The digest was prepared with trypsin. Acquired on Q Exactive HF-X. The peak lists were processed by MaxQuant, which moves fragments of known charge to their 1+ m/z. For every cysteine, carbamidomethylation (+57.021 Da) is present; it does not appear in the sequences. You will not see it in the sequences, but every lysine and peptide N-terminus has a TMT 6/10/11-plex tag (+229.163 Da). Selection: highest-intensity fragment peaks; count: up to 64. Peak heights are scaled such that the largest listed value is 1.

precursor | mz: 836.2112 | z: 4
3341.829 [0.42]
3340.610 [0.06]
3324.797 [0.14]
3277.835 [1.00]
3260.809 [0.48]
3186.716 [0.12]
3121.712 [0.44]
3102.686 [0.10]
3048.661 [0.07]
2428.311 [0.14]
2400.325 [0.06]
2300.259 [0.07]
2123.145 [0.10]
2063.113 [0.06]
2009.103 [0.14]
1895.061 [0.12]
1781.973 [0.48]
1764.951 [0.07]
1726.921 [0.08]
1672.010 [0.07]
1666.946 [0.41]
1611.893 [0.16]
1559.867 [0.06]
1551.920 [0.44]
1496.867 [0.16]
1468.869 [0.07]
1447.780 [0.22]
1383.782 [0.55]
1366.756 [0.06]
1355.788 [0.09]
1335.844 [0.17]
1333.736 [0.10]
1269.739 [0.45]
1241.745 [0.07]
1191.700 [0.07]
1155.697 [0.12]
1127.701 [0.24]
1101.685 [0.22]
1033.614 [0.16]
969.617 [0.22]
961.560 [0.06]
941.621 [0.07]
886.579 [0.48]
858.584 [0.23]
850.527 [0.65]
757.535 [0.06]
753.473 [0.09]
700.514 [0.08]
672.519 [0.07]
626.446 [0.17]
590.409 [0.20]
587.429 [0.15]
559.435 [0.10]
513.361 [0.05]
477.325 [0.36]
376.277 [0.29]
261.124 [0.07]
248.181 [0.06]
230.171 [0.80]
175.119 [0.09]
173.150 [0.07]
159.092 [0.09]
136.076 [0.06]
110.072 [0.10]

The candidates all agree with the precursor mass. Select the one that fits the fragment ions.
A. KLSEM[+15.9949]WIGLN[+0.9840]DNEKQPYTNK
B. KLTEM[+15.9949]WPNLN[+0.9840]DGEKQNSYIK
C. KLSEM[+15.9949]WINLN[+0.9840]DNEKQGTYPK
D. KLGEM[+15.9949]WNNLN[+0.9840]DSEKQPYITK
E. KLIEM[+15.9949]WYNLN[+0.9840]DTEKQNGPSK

D.

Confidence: 95%
Fragment ions:
mz,ion
136.076,immonium Y
159.092,immonium W
230.171,cleaved tag
261.124,int PY
376.277,y1
477.325,y2
559.435,a1
587.429,b1
590.409,y3
672.519,a2
700.514,b2
753.473,y4
757.535,b3
850.527,y5
858.584,a4
886.579,b4
961.560,y6-NH3
969.617,b5-CH4SO
1033.614,b5
1155.697,b6-CH4SO
1269.739,b7-CH4SO
1333.736,b7
1335.844,y7
1383.782,b8-CH4SO
1447.780,b8
1496.867,b9-CH4SO
1551.920,y9
1611.893,b10-CH4SO
1666.946,y10
1726.921,b11-CH4SO
1764.951,y11-NH3
1781.973,y11
1895.061,y12
2009.103,y13
2123.145,y14
2300.259,b14-CH4SO
2428.311,b15-CH4SO
3341.829,precursor